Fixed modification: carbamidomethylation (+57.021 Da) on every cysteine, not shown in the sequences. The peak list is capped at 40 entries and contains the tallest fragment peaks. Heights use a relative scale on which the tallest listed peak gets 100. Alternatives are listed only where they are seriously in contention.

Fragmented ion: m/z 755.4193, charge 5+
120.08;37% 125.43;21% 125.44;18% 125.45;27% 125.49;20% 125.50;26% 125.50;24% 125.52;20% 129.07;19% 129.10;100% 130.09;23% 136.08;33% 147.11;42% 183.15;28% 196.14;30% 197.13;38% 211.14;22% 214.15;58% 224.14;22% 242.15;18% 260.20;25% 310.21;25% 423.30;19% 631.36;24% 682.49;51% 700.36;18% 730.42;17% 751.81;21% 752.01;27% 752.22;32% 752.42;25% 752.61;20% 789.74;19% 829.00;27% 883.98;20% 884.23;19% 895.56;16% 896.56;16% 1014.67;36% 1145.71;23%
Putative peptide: QIILEKEETEELKRFDDPGLMLMGFKPLVLLK
Est. probability: 60%
Peak annotations: 147.11 = y1; 260.20 = y2; 682.49 = y6; 1014.67 = y9; 1145.71 = y10; 829.00 = y15 2+; 242.15 = b2; 129.10 = y1-H2O; 130.09 = y1-NH3; 224.14 = b2-H2O; 214.15 = a2; 751.81 = precursor-H2O 5+; 752.01 = precursor-NH3 5+; 310.21 = int(PLV); 423.30 = int(PLVL); 120.08 = F immonium; 752.22 = precursor-NH3 5+ isotope; 752.42 = precursor-NH3 5+ 2nd isotope; 752.61 = precursor-NH3 5+ 3rd isotope

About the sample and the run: The sample was sourced from Homo sapiens. Conditions of this sample: material: Burkitt lymphoma cells; extract: whole proteome; method: Q Exactive LC-MS/MS. For digestion, trypsin was used. How were the ions fragmented? By HCD.